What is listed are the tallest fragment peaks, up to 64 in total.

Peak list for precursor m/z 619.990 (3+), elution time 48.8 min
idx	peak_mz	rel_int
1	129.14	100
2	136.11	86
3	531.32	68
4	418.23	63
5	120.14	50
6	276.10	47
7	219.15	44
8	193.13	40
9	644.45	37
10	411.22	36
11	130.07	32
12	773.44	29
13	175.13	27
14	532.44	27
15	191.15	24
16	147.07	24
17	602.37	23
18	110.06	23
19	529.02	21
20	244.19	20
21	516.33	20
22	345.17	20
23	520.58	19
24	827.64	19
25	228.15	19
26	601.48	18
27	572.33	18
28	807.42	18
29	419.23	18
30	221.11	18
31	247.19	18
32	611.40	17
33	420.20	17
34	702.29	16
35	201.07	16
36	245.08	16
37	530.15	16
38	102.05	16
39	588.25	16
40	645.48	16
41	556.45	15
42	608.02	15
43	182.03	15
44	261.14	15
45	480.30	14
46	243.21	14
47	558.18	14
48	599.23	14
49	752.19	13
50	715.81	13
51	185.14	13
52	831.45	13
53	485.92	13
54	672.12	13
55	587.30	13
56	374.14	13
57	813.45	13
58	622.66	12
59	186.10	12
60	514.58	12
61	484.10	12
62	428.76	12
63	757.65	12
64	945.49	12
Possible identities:
  VKQC[+57.0215]KDYYEILGVSR [0.99]
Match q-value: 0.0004
Source protein: DnaJ homolog subfamily B member 12 (Dnajb12, Q9QYI4)
Protein's organism: Mus musculus
Peak assignments: 175.13 is y1 +R, 418.23 is y4 +GVS, 531.32 is y5 +L, 644.45 is y6 +I, 773.44 is y7 +E, 672.12 is y11++, 752.19 is y12++ +C[+57.0215], 228.15 is b2 +VK, 516.33 is b4 +QC[+57.0215], 244.19 is y2-H2O, 608.02 is y10++ or b9++, 136.11 is imm. Y, 419.23 is y4 isotope, 532.44 is y5 isotope, 645.48 is y6 isotope

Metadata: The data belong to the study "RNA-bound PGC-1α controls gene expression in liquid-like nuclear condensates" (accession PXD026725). Species: Mus musculus. Digested with trypsin. The fragment scans are low resolution (about ±0.5 m/z).